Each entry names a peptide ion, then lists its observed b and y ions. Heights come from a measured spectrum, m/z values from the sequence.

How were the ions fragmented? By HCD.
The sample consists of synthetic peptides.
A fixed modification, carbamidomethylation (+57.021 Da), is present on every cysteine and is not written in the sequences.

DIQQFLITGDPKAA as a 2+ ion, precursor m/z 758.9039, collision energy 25
<peaks>
(161.092, 4) y2+
(229.118, 23) b2+
(289.187, 4) y3+
(357.177, 37) b3+
(386.240, 100) y4+
(485.235, 28) b4+
(501.267, 12) y5+
(558.288, 34) y6+
(632.304, 40) b5+
(644.848, 30) y12++
(659.336, 78) y7+
(714.380, 10) b13++
(745.388, 42) b6+
(772.420, 53) y8+
(858.472, 22) b7+
(885.504, 52) y9+
(959.520, 13) b8+
(1032.572, 45) y10+
(1131.568, 5) b10+
(1160.631, 40) y11+
(1288.690, 14) y12+
</peaks>

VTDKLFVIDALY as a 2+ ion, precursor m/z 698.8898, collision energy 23
<peaks>
(182.081, 18) y1+
(201.123, 4) b2+
(295.165, 29) y2+
(316.150, 1) b3+
(366.202, 3) y3+
(444.245, 2) b4+
(458.779, 3) b8++
(481.229, 10) y4+
(516.292, 51) b9++
(551.811, 100) b10++
(557.329, 6) b5+
(608.353, 21) b11++
(649.356, 1) y11++
(693.382, 4) y6+
(704.398, 13) b6+
(803.466, 21) b7+
(840.450, 2) y7+
(916.550, 29) b8+
(1031.577, 14) b9+
(1081.629, 1) y9+
(1102.614, 89) b10+
(1196.656, 3) y10+
(1215.698, 17) b11+
(1297.704, 1) y11+
</peaks>

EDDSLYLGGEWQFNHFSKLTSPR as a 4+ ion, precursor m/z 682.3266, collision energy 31
<peaks>
(175.119, 14) y1+
(245.077, 6) b2+
(272.172, 7) y2+
(287.171, 4) y5++
(359.204, 9) y3+
(447.136, 6) b4+
(460.251, 13) y4+
(536.799, 10) y9++
(549.951, 8) y13+++
(573.336, 13) y5+
(592.965, 5) y14+++
(593.820, 12) y10++
(611.973, 14) y15+++
(630.980, 51) y16+++
(667.354, 36) y11++
(668.674, 36) y17+++
(723.029, 17) y18+++
(731.383, 31) y12++
(824.423, 39) y13++
(917.455, 27) y15++
(935.531, 6) y8+
(945.966, 100) y16++
(1002.508, 32) y17++
(1072.590, 6) y9+
(1084.040, 8) y18++
</peaks>

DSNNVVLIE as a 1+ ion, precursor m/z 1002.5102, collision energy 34
<peaks>
(148.060, 2) y1+
(203.066, 4) b2+
(261.145, 11) y2+
(317.109, 7) b3+
(431.152, 64) b4+
(473.297, 1) y4+
(530.221, 100) b5+
(629.289, 25) b6+
(742.373, 12) b7+
(855.457, 3) b8+
</peaks>

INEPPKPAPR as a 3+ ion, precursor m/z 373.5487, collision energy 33
<peaks>
(175.119, 5) y1+
(220.634, 6) y4++
(228.134, 6) b2+
(272.172, 9) y2+
(284.682, 4) y5++
(333.208, 15) y6++
(343.209, 6) y3+
(357.177, 1) b3+
(381.735, 100) y7++
(424.237, 1) b8++
(440.262, 90) y4+
(454.230, 1) b4+
(503.277, 5) y9++
(568.357, 9) y5+
(665.409, 48) y6+
(762.462, 27) y7+
</peaks>

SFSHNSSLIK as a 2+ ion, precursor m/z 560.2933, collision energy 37
<peaks>
(147.113, 100) y1+
(235.108, 29) b2+
(260.197, 32) y2+
(373.281, 3) y3+
(399.727, 31) y7++
(443.243, 16) y8++
(459.199, 14) b4+
(547.345, 16) y5+
(573.242, 24) b5+
(660.274, 13) b6+
(661.388, 47) y6+
(747.306, 32) b7+
(798.447, 14) y7+
(860.390, 28) b8+
(885.479, 33) y8+
</peaks>

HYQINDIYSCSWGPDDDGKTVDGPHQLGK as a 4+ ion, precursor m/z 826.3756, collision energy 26
<peaks>
(147.113, 7) y1+
(204.134, 7) y2+
(317.218, 6) y3+
(386.175, 19) b6++
(442.717, 11) b7++
(524.248, 13) b8++
(542.272, 9) b4+
(560.273, 15) y16+++
(567.764, 10) b9++
(579.280, 8) y17+++
(670.317, 8) y19+++
(736.410, 33) y7+
(771.342, 43) b6+
(839.905, 36) y16++
(851.437, 13) y8+
(868.416, 100) y17++
(884.426, 64) b7+
(961.456, 34) y18++
(1001.458, 8) y27+++
(1004.972, 25) y19++
(1047.489, 21) b8+
(1051.553, 10) y10+
(1084.987, 16) y20++
(1128.503, 21) y21++
(1210.035, 14) y22++
(1381.584, 7) b11+
</peaks>

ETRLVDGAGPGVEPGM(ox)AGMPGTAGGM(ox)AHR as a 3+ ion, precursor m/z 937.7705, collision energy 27
<peaks>
(175.119, 9) y1+
(312.178, 3) y2+
(485.730, 59) y10++
(527.270, 5) b11++
(551.250, 5) y11++
(576.804, 5) b12++
(587.272, 3) y5+
(599.351, 5) b5+
(641.325, 5) b13++
(644.293, 14) y6+
(714.378, 20) b6+
(715.330, 10) y7+
(765.834, 59) y16++
(816.378, 4) y8+
(827.399, 6) b17++
(830.355, 9) y17++
(842.437, 13) b8+
(855.909, 14) b18++
(873.400, 12) y9+
(899.458, 15) b9+
(921.430, 8) b19++
(956.927, 6) y20++
(970.452, 100) y10+
(985.438, 4) y21++
(1049.467, 5) y23++
(1053.532, 10) b11+
(1101.493, 6) y11+
(1152.601, 20) b12+
(1158.514, 11) y12+
(1229.551, 6) y13+
(1281.643, 62) b13+
(1530.661, 8) y16+
(1841.852, 7) b19+
</peaks>

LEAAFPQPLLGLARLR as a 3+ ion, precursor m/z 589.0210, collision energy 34
<peaks>
(175.119, 5) y1+
(243.134, 34) b2+
(288.203, 1) y2+
(314.171, 16) b3+
(343.227, 1) y6++
(385.208, 5) b4+
(399.769, 1) y7++
(456.311, 1) y8++
(504.837, 21) y9++
(515.341, 1) y4+
(532.277, 1) b5+
(568.867, 5) y10++
(617.393, 100) y11++
(628.425, 1) y5+
(685.447, 3) y6+
(690.927, 36) y12++
(726.446, 27) y13++
(761.964, 87) y14++
(798.531, 2) y7+
(826.486, 17) y15++
(911.615, 1) y8+
(1008.668, 11) y9+
(1136.726, 1) y10+
(1233.779, 2) y11+
</peaks>

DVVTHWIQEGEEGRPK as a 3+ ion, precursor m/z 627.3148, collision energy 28
<peaks>
(147.113, 16) y1+
(215.103, 52) b2+
(244.166, 7) y2+
(314.171, 10) b3+
(386.701, 18) y7++
(457.288, 25) y4+
(490.253, 15) b8++
(515.252, 18) y9++
(552.278, 10) b5+
(554.775, 8) b9++
(586.331, 27) y5+
(664.833, 16) y11++
(715.373, 13) y6+
(733.363, 44) y12++
(738.357, 30) b6+
(772.395, 51) y7+
(783.887, 60) y13++
(833.421, 100) y14++
(851.441, 41) b7+
(901.437, 36) y8+
(979.500, 15) b8+
(1029.496, 10) y9+
(1108.542, 10) b9+
</peaks>